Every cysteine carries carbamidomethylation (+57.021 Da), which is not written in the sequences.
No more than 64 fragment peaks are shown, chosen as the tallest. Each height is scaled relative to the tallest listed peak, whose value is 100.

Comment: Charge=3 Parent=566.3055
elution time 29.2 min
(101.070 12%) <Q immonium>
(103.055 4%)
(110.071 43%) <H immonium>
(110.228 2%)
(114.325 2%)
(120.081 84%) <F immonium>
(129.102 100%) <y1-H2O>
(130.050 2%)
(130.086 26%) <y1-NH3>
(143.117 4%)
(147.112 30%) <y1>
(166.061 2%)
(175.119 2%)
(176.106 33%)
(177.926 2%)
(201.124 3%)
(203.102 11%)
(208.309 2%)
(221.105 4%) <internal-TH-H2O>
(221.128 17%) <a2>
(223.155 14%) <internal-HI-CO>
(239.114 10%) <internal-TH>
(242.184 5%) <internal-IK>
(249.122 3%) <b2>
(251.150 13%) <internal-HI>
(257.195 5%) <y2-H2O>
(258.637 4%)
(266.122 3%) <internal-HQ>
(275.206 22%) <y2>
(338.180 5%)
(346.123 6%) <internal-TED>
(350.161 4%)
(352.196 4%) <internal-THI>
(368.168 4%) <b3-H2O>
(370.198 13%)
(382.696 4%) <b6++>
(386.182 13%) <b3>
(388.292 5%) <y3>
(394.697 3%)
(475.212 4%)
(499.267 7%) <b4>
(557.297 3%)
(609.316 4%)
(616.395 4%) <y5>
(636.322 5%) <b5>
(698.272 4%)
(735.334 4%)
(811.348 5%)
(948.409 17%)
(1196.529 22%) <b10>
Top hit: FTHIHQSTEDLIKK (prob. 0.99)
PTMs: none | Mass error: +0.1 ppm | Intensity explained: 77% | Backbone bonds with an ion: 10 of 13 | Neutral mass: 1695.895 Da | Order not shown by the fragments: F1-T2, S7-E9

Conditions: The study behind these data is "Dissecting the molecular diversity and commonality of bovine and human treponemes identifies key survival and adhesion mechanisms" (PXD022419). The sample: material: cell pellet. Cleaved with trypsin. The instrument in this experiment was Q Exactive.